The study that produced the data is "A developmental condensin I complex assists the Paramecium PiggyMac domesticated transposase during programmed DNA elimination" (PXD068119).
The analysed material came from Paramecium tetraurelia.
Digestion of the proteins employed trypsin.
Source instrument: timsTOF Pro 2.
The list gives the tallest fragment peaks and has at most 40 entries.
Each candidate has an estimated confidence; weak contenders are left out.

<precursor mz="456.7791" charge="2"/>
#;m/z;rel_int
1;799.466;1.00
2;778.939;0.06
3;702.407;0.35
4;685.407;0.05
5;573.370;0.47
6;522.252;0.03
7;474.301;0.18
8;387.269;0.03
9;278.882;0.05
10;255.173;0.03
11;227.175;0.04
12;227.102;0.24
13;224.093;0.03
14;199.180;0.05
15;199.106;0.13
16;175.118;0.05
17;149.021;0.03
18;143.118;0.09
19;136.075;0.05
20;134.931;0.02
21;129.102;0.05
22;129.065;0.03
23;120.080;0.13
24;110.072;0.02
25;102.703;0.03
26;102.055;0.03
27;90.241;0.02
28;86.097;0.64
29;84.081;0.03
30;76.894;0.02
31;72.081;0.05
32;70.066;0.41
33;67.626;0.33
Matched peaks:
- y(1), 175.118
- y(3), 387.269
- y(4), 474.301
- y(5), 573.370
- y(6), 702.407
- y(7), 799.466
- PE-CO internal, 199.106
- PE internal, 227.102
- Imm-P, 70.066
- Imm-V, 72.081
- Imm-L/I, 86.097
- Imm-E, 102.055
Peptide call: IPEVSVLR
Confidence: confident
Formula: C41H73N11O12; Error: -0.4 ppm; Matched intensity: 75%; Bonds covered: 6 of 7; Observed mass: 911.544 Da; Residues the ladder does not order: V6-L7